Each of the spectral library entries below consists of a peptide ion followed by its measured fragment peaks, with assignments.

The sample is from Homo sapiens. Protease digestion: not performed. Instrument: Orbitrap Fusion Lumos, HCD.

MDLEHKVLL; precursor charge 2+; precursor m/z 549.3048
110.07	27	Imm-H
120.08	35	?
129.10	65	?
132.10	28	y1
136.08	52	?
157.13	89	?
166.09	15	?
182.08	18	?
183.15	30	?
185.06	25	?
185.13	26	?
201.07	17	?
201.12	21	?
203.07	16	?
211.14	16	?
215.14	18	?
219.08	25	a2
244.17	15	?
245.19	61	y2
247.07	86	b2
249.16	41	?
260.20	14	?
263.14	56	?
266.16	18	?
360.16	19	b3
360.72	17	y6-H2O^2
388.20	19	?
402.22	21	?
411.23	44	?
413.22	28	?
426.27	44	y7^2
427.21	27	b7^2
434.22	16	?
466.28	17	?
466.77	17	?
469.76	80	?
472.35	23	y4
475.28	82	?
483.75	46	?
483.79	30	y8^2
492.77	15	?
494.27	18	internal EHKV
499.81	43	?
508.29	17	internal LEHK
540.30	49	prec-H2O^2
589.34	15	?
607.36	40	?
609.41	63	y5
611.31	64	?
614.22	14	?
623.31	16	?
626.26	19	b5
720.44	42	y6-H2O
722.38	32	?
724.40	25	?
738.45	30	y6
754.36	47	b6
821.45	87	?
835.40	15	?
835.47	34	?
851.54	19	y7
853.42	100	b7
912.41	81	?
966.56	29	y8
Est. probability: 99%

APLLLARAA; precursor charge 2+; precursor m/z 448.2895
110.07	8	?
120.08	32	?
123.12	7	?
129.10	34	?
132.10	11	?
136.08	14	?
141.10	26	a2
143.12	15	?
150.57	7	?
150.58	9	?
159.08	6	?
159.09	6	?
169.10	27	b2
169.13	11	?
181.10	9	?
183.15	34	?
184.07	10	?
187.11	100	?
197.13	11	?
199.18	11	?
202.11	6	?
209.09	11	?
211.14	22	?
213.12	8	?
227.18	10	?
237.08	10	?
243.13	6	?
264.17	5	b3-H2O
282.18	15	b3
288.12	7	?
310.21	5	?
324.23	12	internal PLL
344.02	8	?
358.23	9	?
360.03	10	?
361.03	15	?
362.03	25	?
367.27	8	a4
376.74	5	?
388.23	21	y4
391.23	12	?
395.27	6	b4
401.20	5	?
408.56	22	?
408.76	18	?
408.89	10	?
412.77	20	y8^2
421.91	6	?
442.24	28	?
442.58	29	?
442.91	9	?
488.29	11	?
501.31	70	y5
501.80	18	?
502.32	6	?
514.29	7	?
559.31	28	?
585.34	7	?
607.31	6	?
614.40	95	y6
724.35	15	?
727.48	73	y7
798.40	7	?
824.53	7	y8
Est. probability: 99%

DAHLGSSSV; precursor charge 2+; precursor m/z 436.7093
110.07	18	Imm-H
118.09	68	y1
125.00	8	?
129.10	6	?
133.09	49	?
141.10	6	?
145.09	8	?
157.06	5	internal SS-H2O
159.08	4	a2
159.11	16	?
169.03	42	?
175.07	4	internal SS
187.04	17	?
187.11	9	y2-H2O
189.11	5	?
205.12	47	y2
209.10	3	internal AH
210.12	4	?
213.05	7	?
223.16	4	internal HL-CO
231.06	13	?
251.15	13	internal HL
256.13	13	?
257.08	4	?
275.09	8	?
287.09	9	?
306.12	12	b3-H2O
316.64	6	?
324.13	100	b3
325.67	5	?
331.12	4	?
351.15	4	?
360.16	5	?
366.14	3	?
369.16	3	b8-H2O^2
375.14	7	?
393.15	14	?
395.20	4	internal HLGS
395.69	4	?
407.20	4	?
409.22	11	?
418.70	6	?
446.21	4	?
464.23	4	?
466.24	5	a5
494.24	40	b5
533.25	5	?
536.25	4	?
551.26	6	?
553.27	8	a6
563.26	25	b6-H2O
581.27	38	b6
622.30	4	?
623.28	4	?
632.28	32	?
640.31	5	a7
650.29	52	b7-H2O
668.30	18	b7
701.30	4	?
709.33	5	?
719.31	39	?
727.34	9	a8
737.32	42	b8-H2O
755.33	13	b8
Est. probability: 99%